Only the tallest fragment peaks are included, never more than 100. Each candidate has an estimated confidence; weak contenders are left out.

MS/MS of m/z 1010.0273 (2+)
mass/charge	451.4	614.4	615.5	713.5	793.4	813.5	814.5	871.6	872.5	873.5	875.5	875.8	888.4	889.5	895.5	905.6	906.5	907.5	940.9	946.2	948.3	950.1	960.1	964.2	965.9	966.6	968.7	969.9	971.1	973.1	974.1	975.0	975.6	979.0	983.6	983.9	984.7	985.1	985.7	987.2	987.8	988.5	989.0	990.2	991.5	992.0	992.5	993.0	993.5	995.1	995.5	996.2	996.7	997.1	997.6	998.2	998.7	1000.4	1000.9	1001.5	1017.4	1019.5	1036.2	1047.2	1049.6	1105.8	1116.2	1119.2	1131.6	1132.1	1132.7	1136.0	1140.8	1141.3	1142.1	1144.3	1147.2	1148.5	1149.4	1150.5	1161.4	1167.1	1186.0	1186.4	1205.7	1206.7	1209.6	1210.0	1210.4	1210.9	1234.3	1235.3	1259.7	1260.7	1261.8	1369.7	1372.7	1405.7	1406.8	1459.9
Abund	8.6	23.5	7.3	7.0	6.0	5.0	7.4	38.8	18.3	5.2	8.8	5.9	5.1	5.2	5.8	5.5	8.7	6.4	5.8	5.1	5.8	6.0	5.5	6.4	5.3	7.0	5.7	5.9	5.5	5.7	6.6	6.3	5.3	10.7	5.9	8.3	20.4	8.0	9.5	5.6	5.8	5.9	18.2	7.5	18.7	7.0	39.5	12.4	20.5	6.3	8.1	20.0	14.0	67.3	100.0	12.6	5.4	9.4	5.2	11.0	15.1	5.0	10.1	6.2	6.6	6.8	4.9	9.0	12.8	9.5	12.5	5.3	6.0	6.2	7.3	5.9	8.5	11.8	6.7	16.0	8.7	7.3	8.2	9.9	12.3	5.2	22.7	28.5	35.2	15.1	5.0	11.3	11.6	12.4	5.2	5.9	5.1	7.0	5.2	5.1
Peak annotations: y1 +K(+304.21) (451.4) | y2 +Y (614.4) | y3 +V (713.5) | y4 +T (814.5) | y5 +G (871.6) | y6 +L (984.7) | y7 +F (1131.6) | y8 +Q (1259.7) | y10 +SI (1459.9) | b9 (888.4) | b11 +FL (1148.5) | b12 +G (1205.7) | b14 +TV (1405.7) | y6-H2O (966.6) | b10-H2O (1017.4) | y2 isotope (615.5) | y5 isotope (872.5) | b11 isotope (1149.4) | b12 isotope (1206.7) | b14 isotope (1406.8)
Call: EAGGNMSIQFLGTVYK(+304.21) 0.99
Molecular formula: C83[13C]7H143N22[15N]O27S
Mass error: -2.4 ppm
Backbone bonds with an ion: 9 of 15
Protein match: Propionyl-CoA carboxylase alpha chain, mitochondrial (PCCA, P05165)
Protein positions: 620-635
Order not shown by the fragments: E1-M6, S7-I8

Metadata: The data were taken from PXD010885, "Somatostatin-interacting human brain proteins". The biological material was derived from Homo sapiens. Affinity capture interactome study identifying human brain proteins that bind somatostatin. Biotinylated SST28, SST14 and a truncated control peptide (SST14Δ7–10) were used as baits on streptavidin beads with frontal lobe extracts from three non-dementia brains; eluates were iTRAQ 8-plex labelled and pooled for relative quantitation. Recorded for this sample: material: brain frontal lobe extract; clinical group: non-dementia postmortem; extract: streptavidin affinity capture eluate with biotinylated somatostatin peptide baits; mixed baits: SST28, SST14, SST14Δ7–10 control. The peptides come from proteins digested with trypsin. Precursors were fragmented using CID; instrument: Orbitrap Fusion ETD. MS2 resolution: low (0.5 m/z tolerance).